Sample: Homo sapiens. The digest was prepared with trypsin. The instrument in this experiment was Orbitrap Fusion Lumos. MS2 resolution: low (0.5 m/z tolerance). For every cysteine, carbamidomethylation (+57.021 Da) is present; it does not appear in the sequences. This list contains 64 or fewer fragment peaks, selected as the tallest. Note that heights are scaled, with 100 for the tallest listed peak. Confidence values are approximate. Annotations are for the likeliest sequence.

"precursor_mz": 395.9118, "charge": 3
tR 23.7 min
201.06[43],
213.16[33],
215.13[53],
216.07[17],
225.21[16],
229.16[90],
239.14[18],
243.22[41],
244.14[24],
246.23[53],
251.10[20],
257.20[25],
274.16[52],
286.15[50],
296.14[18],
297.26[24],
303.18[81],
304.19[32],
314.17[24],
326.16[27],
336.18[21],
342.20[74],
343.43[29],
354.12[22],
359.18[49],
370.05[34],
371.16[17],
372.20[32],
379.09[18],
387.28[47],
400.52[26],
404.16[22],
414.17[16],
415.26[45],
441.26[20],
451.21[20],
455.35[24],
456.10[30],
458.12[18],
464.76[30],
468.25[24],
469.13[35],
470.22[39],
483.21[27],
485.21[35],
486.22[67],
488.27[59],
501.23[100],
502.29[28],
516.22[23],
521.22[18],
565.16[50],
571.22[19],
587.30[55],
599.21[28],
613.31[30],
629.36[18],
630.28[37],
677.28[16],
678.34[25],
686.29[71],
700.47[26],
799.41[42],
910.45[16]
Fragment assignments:
486.22 → y9++
215.13 → b2+
314.17 → b3+
571.22 → b6+
686.29 → b7+
296.14 → b3-H2O+
286.15 → b6++ or a3+
Proposed peptides:
  TIVSIGDPKKK	medium